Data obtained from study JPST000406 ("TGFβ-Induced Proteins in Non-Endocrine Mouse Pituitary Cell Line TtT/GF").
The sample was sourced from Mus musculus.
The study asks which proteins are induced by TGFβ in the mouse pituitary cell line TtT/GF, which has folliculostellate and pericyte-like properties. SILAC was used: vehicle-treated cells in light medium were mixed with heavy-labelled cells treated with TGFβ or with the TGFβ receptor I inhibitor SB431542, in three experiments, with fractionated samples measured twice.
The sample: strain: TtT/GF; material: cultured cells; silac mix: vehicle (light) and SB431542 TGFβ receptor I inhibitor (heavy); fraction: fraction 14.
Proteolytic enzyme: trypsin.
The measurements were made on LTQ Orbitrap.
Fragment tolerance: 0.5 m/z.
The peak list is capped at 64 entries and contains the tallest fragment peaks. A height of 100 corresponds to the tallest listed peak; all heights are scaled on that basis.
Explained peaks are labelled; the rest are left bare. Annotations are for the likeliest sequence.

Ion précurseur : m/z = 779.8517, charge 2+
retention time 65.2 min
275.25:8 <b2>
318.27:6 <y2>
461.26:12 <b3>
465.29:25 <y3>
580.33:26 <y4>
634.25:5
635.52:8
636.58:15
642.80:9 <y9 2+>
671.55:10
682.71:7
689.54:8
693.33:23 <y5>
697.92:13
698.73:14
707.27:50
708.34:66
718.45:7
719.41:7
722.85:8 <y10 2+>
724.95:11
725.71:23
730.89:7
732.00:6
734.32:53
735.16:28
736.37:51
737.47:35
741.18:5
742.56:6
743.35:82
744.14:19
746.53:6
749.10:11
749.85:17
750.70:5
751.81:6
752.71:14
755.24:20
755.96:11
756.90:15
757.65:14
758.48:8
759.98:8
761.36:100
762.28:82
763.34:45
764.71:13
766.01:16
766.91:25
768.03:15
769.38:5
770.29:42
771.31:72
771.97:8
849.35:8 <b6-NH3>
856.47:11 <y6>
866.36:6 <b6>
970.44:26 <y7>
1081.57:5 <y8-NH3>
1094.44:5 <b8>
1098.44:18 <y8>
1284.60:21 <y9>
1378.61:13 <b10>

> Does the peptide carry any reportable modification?
Yes. Reportable: carbamidomethylation on C2 and a heavy SILAC label on R11.

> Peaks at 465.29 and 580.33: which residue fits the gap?
Between the peaks lies a gap of 115.04, matching aspartate (D), for which the residue mass is 115.03.

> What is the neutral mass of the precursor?
1557.689 Da. Working: subtract the proton mass 1.00728 from the m/z, then multiply by 2.

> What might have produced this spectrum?
NC[Carbamidomethyl]WQNYLDFHR[Label:13C(6)]
How sure: very strong